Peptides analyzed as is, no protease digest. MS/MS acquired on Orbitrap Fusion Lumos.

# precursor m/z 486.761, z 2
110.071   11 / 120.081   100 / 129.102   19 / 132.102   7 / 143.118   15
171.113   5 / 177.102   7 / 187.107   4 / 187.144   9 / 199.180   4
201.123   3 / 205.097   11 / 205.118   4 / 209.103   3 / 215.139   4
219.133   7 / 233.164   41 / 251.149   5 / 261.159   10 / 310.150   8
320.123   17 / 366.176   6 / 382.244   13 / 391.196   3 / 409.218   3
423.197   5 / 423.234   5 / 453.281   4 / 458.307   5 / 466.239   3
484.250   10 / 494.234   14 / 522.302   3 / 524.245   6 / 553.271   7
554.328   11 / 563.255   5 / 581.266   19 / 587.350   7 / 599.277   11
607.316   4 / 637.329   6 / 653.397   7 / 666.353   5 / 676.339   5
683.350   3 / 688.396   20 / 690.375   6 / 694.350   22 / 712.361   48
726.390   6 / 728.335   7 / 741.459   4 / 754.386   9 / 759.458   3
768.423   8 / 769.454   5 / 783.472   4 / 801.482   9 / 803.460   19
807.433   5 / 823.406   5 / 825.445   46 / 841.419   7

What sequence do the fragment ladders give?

The precursor m/z of 486.761 at charge 2+ translates to a neutral mass of 971.507 Da.

With water plus a proton (19.018) as the starting point, the y ladder from the C-terminus reads:
y1 132.102: +113.084 = L/I
y3 382.244: +250.142 = possibly H + L/I (order not shown)
y4 453.281: +71.037 = A
y5 554.328: +101.047 = T
y6 653.397: +99.069 = V
y7 768.423: +115.026 = D
y8 825.445: +57.022 = G
MH+ exceeds the last y ion by 147.07, corresponding to F

The b-ion series, read from the N-terminus, with a start of 1.007 (one proton):
b2 205.097: +204.090 = possibly F + G (order not shown)
b3 320.123: +115.026 = D
b(n) 728.335: +408.212 = unidentified residues
b(n) 841.419: +113.084 = L/I
The last b ion falls 113.09 short of MH+ minus water, which corresponds to L/I

Across the two ladders, b 728.335 to the complement of y 382.244: 137.06 = H

Calculated mass 971.508 Da; matched peptide FGDVTAHLL. Caveat: nothing in these steps tells L from I.

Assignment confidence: 99%
Fragment ions: imm H (110.071), imm F (120.081), y1 (132.102), a2 (177.102), b2 (205.097), int TAH (310.150), b3 (320.123), y3 (382.244), int VTAH (409.218), int TAHL (423.234), y4 (453.281), y5 (554.328), y6 (653.397), b7 (728.335), y7 (768.423), y8-H2O (807.433), b8-H2O (823.406), y8 (825.445), b8 (841.419)